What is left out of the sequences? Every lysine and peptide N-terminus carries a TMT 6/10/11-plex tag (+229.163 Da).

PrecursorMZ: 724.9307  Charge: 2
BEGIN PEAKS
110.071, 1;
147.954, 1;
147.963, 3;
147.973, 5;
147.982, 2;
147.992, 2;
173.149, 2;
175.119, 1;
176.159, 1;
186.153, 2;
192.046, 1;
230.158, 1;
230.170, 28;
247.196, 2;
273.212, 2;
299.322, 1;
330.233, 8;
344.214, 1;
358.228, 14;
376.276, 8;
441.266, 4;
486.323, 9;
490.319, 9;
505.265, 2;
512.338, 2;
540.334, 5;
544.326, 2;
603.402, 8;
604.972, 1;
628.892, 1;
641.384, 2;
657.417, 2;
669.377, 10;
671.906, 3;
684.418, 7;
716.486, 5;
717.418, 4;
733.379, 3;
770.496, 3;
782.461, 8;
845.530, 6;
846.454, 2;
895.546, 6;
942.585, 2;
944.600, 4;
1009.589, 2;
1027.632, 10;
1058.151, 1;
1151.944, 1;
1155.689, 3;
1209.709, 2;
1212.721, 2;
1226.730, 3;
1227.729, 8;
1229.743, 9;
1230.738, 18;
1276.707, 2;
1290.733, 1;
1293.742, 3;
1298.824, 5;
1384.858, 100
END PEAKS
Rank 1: QM[Oxidation]VEILNK
Match probability: 99%
Could also be: none close
Mods: oxidation on M2
Calculated monoisotopic mass: 1447.8474 Da
Mass error: -0.4 ppm
Intensity explained: 39%
Backbone bonds with an ion: 7 of 7
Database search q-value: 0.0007
Taxon: Canis lupus
Observed mass: 1447.847 Da
Peak annotations: {"230.170": "whole tag", "330.233": "a1", "358.228": "b1", "376.276": "y1", "441.266": "b2-CH4SO", "490.319": "y2", "505.265": "b2", "540.334": "b3-CH4SO", "603.402": "y3", "669.377": "b4-CH4SO", "716.486": "y4", "733.379": "b4", "782.461": "b5-CH4SO", "845.530": "y5", "846.454": "b5", "895.546": "b6-CH4SO", "944.600": "y6", "1009.589": "b7-CH4SO", "1027.632": "y7-CH4SO"}

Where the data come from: The sample originates from Canis lupus familiaris. APEX2 biotin-phenol labelling, SP3 digestion with trypsin, TMT10plex labelling, high-pH fractionation into 6 fractions, nanoLC on Orbitrap Fusion Lumos, data-dependent acquisition. Sample conditions: strain: MDCK-II. Digestion of the proteins employed trypsin. Mass spectrometer: Orbitrap Fusion Lumos.